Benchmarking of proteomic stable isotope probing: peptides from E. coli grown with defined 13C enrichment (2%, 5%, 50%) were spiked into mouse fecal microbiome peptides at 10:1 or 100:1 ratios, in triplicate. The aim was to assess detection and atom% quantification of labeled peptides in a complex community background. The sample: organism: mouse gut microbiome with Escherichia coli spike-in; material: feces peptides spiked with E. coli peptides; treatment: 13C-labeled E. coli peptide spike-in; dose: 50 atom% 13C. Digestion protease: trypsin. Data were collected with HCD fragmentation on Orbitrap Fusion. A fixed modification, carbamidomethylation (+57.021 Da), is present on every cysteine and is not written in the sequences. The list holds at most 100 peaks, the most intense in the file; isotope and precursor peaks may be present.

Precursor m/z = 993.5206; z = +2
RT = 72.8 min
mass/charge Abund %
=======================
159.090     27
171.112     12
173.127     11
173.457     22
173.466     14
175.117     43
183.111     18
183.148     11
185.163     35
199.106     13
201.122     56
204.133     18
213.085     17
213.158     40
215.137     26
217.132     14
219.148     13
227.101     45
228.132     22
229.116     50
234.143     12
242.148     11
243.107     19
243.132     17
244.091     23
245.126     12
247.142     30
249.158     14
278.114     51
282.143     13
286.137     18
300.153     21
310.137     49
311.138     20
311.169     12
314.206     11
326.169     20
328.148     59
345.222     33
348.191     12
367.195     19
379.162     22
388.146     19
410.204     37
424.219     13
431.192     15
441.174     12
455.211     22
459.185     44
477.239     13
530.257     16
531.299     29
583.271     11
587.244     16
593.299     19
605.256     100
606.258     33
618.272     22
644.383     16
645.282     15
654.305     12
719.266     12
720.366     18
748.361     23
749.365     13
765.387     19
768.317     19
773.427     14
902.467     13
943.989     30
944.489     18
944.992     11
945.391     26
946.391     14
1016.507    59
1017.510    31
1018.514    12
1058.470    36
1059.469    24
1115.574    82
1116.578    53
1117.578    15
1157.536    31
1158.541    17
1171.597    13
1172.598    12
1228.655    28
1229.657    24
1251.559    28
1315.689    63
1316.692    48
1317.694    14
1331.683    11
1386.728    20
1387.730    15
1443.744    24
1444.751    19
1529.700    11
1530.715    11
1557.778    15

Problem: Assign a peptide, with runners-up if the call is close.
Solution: VLTDNGASIVNEEIWGLR (99%)

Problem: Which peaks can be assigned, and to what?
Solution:
- 159.090: imm W
- 175.117: y1
- 185.163: a2
- 213.158: b2
- 243.107: int. NGA
- 314.206: b3
- 345.222: y3
- 388.146: int. TDNG
- 531.299: y4
- 583.271: b6-NH3
- 644.383: y5
- 654.305: b7-NH3
- 773.427: y6
- 902.467: y7
- 1016.507: y8
- 1017.510: y8 M+1
- 1018.514: y8 M+2
- 1115.574: y9
- 1116.578: y9 M+1
- 1117.578: y9 M+2
- 1228.655: y10
- 1229.657: y10 M+1
- 1315.689: y11
- 1316.692: y11 M+1
- 1317.694: y11 M+2
- 1386.728: y12
- 1387.730: y12 M+1
- 1443.744: y13
- 1444.751: y13 M+1
- 1557.778: y14

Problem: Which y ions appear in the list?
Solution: y1, y3, y4, y5, y6, y7, y8, y9, y10, y11, y12, y13 and y14.

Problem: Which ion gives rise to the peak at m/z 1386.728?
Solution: At m/z 1386.728 the ion is y12, which denotes the last 12 residues (ASIVNEEIWGLR), charge 1+.

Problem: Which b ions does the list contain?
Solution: b2 and b3.